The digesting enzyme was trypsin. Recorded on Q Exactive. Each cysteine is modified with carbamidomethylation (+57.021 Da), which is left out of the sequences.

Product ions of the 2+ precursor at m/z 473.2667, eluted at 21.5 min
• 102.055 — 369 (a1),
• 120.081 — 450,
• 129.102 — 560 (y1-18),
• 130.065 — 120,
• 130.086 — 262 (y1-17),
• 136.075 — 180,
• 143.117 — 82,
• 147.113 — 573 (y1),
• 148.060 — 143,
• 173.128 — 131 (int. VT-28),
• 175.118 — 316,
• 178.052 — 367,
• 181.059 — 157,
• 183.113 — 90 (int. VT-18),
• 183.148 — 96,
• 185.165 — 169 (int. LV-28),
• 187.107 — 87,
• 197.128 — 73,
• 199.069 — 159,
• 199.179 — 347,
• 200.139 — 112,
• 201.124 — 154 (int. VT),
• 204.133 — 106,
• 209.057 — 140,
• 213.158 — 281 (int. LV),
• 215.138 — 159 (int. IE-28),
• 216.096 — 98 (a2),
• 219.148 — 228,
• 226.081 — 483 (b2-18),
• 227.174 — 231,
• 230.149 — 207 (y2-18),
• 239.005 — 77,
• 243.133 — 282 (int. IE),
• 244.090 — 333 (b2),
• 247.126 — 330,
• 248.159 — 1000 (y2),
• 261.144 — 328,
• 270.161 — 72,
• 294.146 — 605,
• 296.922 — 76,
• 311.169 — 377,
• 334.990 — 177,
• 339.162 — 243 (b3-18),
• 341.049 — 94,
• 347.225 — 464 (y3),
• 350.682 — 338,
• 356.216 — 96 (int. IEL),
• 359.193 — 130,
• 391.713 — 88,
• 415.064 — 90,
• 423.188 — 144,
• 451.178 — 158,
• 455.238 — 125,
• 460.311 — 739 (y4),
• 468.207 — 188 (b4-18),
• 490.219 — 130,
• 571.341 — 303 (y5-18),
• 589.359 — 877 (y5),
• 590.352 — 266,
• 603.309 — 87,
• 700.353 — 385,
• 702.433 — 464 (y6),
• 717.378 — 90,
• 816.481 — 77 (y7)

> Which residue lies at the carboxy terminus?
Lysine [K].

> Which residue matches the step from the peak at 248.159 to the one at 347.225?
It works out to 99.066, which fits valine (V) (residue mass 99.068).

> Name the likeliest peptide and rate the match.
{"ENIELVTK": "99%"}

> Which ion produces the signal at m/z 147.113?
At m/z 147.113: y1, corresponding to the last residue (K), charge 1+.

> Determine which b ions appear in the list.
b2.

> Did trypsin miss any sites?
No missed cleavages.